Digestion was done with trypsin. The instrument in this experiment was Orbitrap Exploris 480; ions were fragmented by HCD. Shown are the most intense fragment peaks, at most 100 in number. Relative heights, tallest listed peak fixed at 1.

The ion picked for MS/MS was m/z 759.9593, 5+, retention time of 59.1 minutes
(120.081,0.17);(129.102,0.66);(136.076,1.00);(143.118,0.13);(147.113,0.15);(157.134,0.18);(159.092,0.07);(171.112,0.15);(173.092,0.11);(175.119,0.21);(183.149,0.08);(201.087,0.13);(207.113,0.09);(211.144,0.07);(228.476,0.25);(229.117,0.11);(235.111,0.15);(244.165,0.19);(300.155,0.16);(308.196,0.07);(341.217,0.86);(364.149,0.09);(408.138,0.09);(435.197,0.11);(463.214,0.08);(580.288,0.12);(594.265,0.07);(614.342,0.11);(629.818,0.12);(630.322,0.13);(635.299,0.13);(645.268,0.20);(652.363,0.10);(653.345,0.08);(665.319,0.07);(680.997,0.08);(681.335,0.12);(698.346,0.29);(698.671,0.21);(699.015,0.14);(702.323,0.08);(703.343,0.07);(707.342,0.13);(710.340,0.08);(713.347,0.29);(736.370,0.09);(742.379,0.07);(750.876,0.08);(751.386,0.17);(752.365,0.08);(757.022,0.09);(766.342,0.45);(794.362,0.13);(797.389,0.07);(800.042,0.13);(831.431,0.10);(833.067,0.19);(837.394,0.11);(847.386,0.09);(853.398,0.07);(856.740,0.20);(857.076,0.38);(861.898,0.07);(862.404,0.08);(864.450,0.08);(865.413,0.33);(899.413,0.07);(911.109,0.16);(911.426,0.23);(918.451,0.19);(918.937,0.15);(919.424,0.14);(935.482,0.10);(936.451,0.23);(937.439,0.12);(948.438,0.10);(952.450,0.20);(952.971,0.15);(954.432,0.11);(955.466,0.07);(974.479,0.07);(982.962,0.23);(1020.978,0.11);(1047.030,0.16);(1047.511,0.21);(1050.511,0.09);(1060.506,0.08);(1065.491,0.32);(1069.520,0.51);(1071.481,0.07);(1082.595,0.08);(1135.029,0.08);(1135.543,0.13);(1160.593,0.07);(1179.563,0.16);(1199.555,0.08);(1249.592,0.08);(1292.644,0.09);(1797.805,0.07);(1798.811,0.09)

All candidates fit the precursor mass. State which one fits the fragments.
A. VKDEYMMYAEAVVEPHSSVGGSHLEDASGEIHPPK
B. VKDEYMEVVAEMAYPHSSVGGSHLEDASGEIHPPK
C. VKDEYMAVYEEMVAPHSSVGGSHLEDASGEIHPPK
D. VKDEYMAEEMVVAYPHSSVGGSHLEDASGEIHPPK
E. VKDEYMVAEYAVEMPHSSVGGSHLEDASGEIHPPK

E
b and y ions matched to peaks: 18 for A, 18 for B, 22 for C, 19 for D and 27 for E.

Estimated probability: 99%
Peak labels:
129.102  y1-H2O
136.076  imm(Y)
147.113  y1
171.112  y3++
173.092  int(AE-CO)
201.087  int(AE)
211.144  b2-NH3
229.117  int(VE)
244.165  y2
300.155  int(VAE)
341.217  y3
364.149  int(AEY)
408.138  int(DEY)
463.214  int(VAEY)
635.299  b5
680.997  y20+++
681.335  y20+++ isotope
713.347  y21+++
757.022  y22+++
766.342  b6
800.042  y23+++
833.067  y24+++
847.386  b7-H2O
856.740  y25+++
857.076  y25+++ isotope
864.450  y8
865.413  b7
911.109  y26+++
918.451  b8-H2O
919.424  b8-NH3
935.482  y9
936.451  b8
952.450  y19++
954.432  b26+++
1020.978  y20++
1050.511  y10
1060.506  y21-H2O++
1065.491  b9
1069.520  y21++
1135.029  y22++
1179.563  y11
1199.555  y23++
1292.644  y12